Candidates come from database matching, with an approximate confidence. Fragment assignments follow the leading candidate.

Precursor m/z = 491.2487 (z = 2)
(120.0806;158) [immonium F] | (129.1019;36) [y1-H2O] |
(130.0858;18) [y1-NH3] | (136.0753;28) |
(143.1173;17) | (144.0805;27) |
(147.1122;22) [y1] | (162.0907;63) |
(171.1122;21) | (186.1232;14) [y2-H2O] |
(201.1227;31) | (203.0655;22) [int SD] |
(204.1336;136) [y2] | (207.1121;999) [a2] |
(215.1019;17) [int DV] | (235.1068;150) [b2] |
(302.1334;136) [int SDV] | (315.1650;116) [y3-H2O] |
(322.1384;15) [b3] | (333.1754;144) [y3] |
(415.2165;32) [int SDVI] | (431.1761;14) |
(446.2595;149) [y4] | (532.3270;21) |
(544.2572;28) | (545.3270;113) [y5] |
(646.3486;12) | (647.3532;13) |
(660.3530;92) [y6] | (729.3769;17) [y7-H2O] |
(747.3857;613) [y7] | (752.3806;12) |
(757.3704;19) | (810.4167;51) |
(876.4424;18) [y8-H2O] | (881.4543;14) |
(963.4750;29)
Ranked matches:
* SFSDVIEGK | very strong, 99%
PTMs: none
Molecular formula: C43H68N10O16
Monoisotopic mass: 980.4815 Da
Precursor error: +1.4 ppm
Intensity explained: 88%
Backbone bonds with an ion: 7 of 8
Organism: Arabidopsis thaliana
Precursor neutral mass: 980.483 Da

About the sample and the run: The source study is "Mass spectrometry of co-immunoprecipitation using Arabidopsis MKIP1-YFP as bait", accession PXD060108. The sample was obtained from Arabidopsis thaliana. Soluble leaf proteins immunoprecipitated with anti-YFP µMACS beads; TCA precipitation, microwave trypsin digestion, optional Phoenix cleanup; nanoAcquity C18 90-min gradient, Q Exactive DDA top12 HCD; MaxQuant. Sample details: strain: Col-0; extract: anti-YFP co-immunoprecipitate. The digesting enzyme was trypsin. The measurements were made on Q Exactive. Peaks come from MaxQuant's processed lists, in which most multiply charged fragments are given as 1+.